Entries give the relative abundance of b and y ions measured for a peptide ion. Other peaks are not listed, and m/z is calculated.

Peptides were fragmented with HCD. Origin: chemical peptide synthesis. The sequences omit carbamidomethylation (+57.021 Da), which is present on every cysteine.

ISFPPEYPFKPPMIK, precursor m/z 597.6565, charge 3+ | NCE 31
BEGIN PEAKS
722.3889;100.0 (y12++)
673.8625;31.3 (y11++)
585.3429;24.2 (y5+)
957.5590;16.9 (y8+)
201.1234;12.0 (b2+)
1346.7177;9.8 (y11+)
560.8148;6.3 (y9++)
147.1128;4.8 (y1+)
1120.6223;4.8 (y9+)
795.9231;4.0 (y13++)
260.1969;3.6 (y2+)
479.2831;3.1 (y8++)
488.2901;2.4 (y4+)
1249.6649;2.3 (y10+)
293.1751;2.3 (y5++)
839.4391;1.7 (y14++)
625.3361;1.6 (y10++)
1443.7705;1.0 (y12+)
348.1918;0.6 (b3+)
391.2374;0.4 (y3+)
END PEAKS

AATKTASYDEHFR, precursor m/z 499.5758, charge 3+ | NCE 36
BEGIN PEAKS
175.1190;100.0 (y1+)
459.2463;64.5 (y3+)
953.4112;46.9 (y7+)
703.3158;46.6 (y5+)
588.2889;45.8 (y4+)
322.1874;44.3 (y2+)
143.0815;35.1 (b2+)
1024.4482;32.8 (y8+)
1125.4960;30.6 (y9+)
866.3792;27.1 (y6+)
627.2991;23.5 (y10++)
END PEAKS

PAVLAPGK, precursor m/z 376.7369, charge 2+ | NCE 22
BEGIN PEAKS
301.1870;100.0 (y3+)
655.4138;46.6 (y7+)
452.2867;42.1 (b5+)
549.3395;11.3 (b6+)
268.1656;7.8 (b3+)
204.1343;7.6 (y2+)
485.3082;6.1 (y5+)
328.2105;3.8 (y7++)
147.1128;2.5 (y1+)
END PEAKS

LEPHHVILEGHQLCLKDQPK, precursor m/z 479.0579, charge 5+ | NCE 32
BEGIN PEAKS
243.1339;100.0 (b2+)
244.1656;97.3 (y2+)
783.4089;74.6 (y13++)
662.3455;71.4 (y11++)
639.0121;64.7 (y16+++)
726.8668;56.8 (y12++)
441.8994;43.6 (y11+++)
487.2511;41.1 (y4+)
615.3461;40.9 (y5+)
839.9509;36.4 (y14++)
633.8348;30.8 (y10++)
565.3054;30.1 (y9++)
522.6083;29.2 (y13+++)
889.4851;27.6 (y15++)
422.8923;27.5 (y10+++)
888.4608;26.6 (y7+)
1001.5448;24.5 (y8+)
372.2242;19.8 (y3+)
147.1128;19.5 (y1+)
728.4301;18.5 (y6+)
501.2761;17.2 (y8++)
684.6984;13.5 (y17+++)
1129.6034;13.4 (y9+)
560.3030;11.7 (y14+++)
593.3258;10.4 (y15+++)
444.7340;9.3 (y7++)
484.9136;8.8 (y12+++)
826.4570;8.6 (b7+)
631.8356;6.3 (b11++)
713.3729;5.9 (b6+)
413.7321;5.6 (b7++)
614.3045;4.5 (b5+)
1323.6838;4.4 (y11+)
364.7187;4.2 (y6++)
555.2839;3.3 (b14+++)
357.1901;3.2 (b6++)
477.2456;3.0 (b4+)
308.1767;2.6 (y5++)
307.6559;2.3 (b5++)
END PEAKS

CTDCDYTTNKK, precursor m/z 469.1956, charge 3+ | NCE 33
BEGIN PEAKS
490.2984;100.0 (y4+)
591.3461;94.6 (y5+)
652.1702;52.3 (b5+)
572.7506;41.6 (y9++)
147.1128;39.3 (y1+)
389.2507;33.5 (y3+)
515.2371;31.6 (y8++)
275.2078;28.3 (y2+)
754.4094;25.7 (y6+)
377.1125;25.2 (b3+)
623.2744;24.8 (y10++)
537.1432;18.4 (b4+)
END PEAKS

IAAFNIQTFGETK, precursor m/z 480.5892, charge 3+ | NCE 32
BEGIN PEAKS
517.2769;100.0 (b5+)
185.1284;99.1 (b2+)
147.1128;94.5 (y1+)
256.1656;74.2 (b3+)
682.3406;48.6 (y6+)
434.2245;33.6 (y4+)
581.2930;31.9 (y5+)
403.2340;27.7 (b4+)
630.3610;22.9 (b6+)
END PEAKS

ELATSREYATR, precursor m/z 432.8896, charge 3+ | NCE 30
BEGIN PEAKS
527.7675;100.0 (y9++)
492.2489;64.4 (y8++)
441.7250;39.8 (y7++)
510.2671;7.1 (y4+)
175.1190;6.4 (y1+)
347.2037;6.2 (y3+)
584.3094;6.0 (y10++)
398.2090;4.1 (y6++)
639.3097;3.9 (y5+)
276.1666;2.6 (y2+)
243.1339;1.9 (b2+)
255.6372;0.2 (y4++)
END PEAKS

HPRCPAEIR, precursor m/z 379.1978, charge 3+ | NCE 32
BEGIN PEAKS
499.7636;100.0 (y8++)
288.2030;41.3 (y2+)
175.1190;22.0 (y1+)
585.3355;15.6 (y5+)
745.3661;12.4 (y6+)
417.2456;5.4 (y3+)
451.2373;5.1 (y7++)
488.2827;4.5 (y4+)
235.1190;3.2 (b2+)
293.1714;2.3 (y5++)
276.1290;2.2 (b4++)
424.6952;2.1 (b7++)
360.1739;1.5 (b6++)
324.6554;1.4 (b5++)
196.1137;1.2 (b3++)
END PEAKS

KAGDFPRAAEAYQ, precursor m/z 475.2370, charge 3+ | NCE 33
BEGIN PEAKS
147.0764;100.0 (y1+)
557.7856;58.1 (b11++)
522.2671;35.6 (b10++)
1114.5640;10.8 (b11+)
310.1397;8.2 (y2+)
372.1878;6.9 (b4+)
639.3173;6.4 (b12++)
457.7458;5.7 (b9++)
1043.5269;4.5 (b10+)
200.1394;4.0 (b2+)
519.2562;1.2 (b5+)
616.3090;1.2 (b6+)
422.2272;0.9 (b8++)
257.1608;0.9 (b3+)
386.7086;0.8 (b7++)
914.4843;0.5 (b9+)
381.1768;0.4 (y3+)
843.4471;0.4 (b8+)
772.4100;0.3 (b7+)
END PEAKS

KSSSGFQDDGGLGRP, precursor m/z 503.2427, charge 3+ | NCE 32
BEGIN PEAKS
329.1932;100.0 (y3+)
556.3202;73.5 (y6+)
594.2882;48.1 (b6+)
447.2198;44.9 (b5+)
786.3741;35.7 (y8+)
499.2987;33.6 (y5+)
442.2773;31.5 (y4+)
671.3471;28.4 (y7+)
116.0706;24.7 (y1+)
722.3468;11.8 (b7+)
221.6423;8.4 (y4++)
837.3737;7.2 (b8+)
1066.4436;6.4 (b11+)
390.1983;4.4 (b4+)
272.1717;4.3 (y2+)
216.1343;4.3 (b2+)
952.4007;3.3 (b9+)
696.8287;3.1 (b14++)
297.6477;3.1 (b6++)
303.1663;2.7 (b3+)
419.1905;2.6 (b8++)
278.6637;2.3 (y6++)
165.1002;1.9 (y3++)
250.1530;1.4 (y5++)
END PEAKS